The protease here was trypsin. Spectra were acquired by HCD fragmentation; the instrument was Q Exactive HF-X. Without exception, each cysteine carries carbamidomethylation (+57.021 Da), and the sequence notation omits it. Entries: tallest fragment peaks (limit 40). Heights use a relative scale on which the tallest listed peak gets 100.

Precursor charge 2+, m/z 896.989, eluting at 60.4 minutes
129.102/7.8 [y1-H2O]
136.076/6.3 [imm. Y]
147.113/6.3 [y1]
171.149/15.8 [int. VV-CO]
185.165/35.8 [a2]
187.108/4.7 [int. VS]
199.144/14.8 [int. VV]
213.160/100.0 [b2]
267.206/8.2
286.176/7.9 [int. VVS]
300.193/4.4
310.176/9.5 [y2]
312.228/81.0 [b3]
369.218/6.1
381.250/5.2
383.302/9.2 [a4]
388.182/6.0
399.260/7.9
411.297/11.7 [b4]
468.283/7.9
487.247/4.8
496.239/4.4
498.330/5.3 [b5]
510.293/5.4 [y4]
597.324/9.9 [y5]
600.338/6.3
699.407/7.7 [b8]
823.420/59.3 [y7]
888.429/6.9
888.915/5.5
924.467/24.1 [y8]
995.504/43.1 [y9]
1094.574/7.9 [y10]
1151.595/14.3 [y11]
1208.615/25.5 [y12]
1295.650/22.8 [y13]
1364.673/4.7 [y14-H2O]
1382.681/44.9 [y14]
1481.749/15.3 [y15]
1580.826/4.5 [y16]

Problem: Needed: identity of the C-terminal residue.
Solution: The residue is lysine (K).

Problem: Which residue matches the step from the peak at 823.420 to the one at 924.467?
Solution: With a residue mass of 101.048, threonine (T) matches the gap of 101.047.

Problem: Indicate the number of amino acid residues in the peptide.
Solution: 18 amino acid residues.

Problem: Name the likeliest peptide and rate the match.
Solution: LVVVSSGGVATPESSIYK [almost certain]

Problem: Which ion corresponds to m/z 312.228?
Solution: m/z 312.228 is labelled b3, which refers to the first 3 residues (LVV), charge 1+.

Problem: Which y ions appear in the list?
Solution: y1, y2, y4, y5, y7, y8, y9, y10, y11, y12, y13, y14, y15 and y16.

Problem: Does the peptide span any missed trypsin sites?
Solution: Missed sites: 0.

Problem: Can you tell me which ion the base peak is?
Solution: mz=213.160; ion=b2; description=the first 2 residues (LV), charge 1+